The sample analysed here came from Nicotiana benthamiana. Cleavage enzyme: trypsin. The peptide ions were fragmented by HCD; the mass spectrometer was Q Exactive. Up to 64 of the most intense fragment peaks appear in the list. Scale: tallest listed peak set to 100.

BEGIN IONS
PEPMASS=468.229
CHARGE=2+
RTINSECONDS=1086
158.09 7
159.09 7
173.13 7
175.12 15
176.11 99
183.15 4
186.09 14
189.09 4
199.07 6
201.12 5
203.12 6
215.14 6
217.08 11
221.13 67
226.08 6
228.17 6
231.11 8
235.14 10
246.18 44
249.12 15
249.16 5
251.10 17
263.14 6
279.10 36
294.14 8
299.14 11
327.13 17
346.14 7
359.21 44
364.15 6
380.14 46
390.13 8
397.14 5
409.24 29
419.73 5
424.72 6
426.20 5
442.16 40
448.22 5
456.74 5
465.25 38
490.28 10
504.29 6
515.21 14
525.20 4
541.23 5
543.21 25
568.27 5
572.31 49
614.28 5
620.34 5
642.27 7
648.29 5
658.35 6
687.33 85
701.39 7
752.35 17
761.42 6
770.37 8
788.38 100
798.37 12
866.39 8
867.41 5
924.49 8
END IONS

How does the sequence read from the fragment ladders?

Precursor at m/z 468.229 and 2+, hence neutral mass 934.443 Da.

Take water plus a proton (19.018) as the start and read the y series from the C-terminus:
y2 246.18: +227.16 = a gap, perhaps K + V
y3 409.24: +163.06 = Y
y4 572.31: +163.07 = Y
y5 687.33: +115.02 = D
y6 788.38: +101.05 = T
Step from the final y ion to the whole peptide (MH+): 147.07 = F

Here is the b series, read from the N-terminus and starting from a proton (1.007):
b2 249.12: +248.11 = a gap, perhaps F + T
b3 364.15: +115.03 = D

From these steps alone: FTDYY{227.16}.

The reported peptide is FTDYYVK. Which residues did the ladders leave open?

- VK: calculated 227.163, observed 227.16
The peptide's calculated mass is 934.444 Da.

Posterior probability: 99%
Peak annotations: a2 = 221.13; y2-H2O = 228.17; b2-H2O = 231.11; y2 = 246.18; b2 = 249.12; b3-H2O = 346.14; b3 = 364.15; internal TDY = 380.14; y3 = 409.24; internal YYV = 426.20; internal DYY = 442.16; internal DYYV = 541.23; internal TDYY = 543.21; y4 = 572.31; y5 = 687.33; y6-H2O = 770.37; y6 = 788.38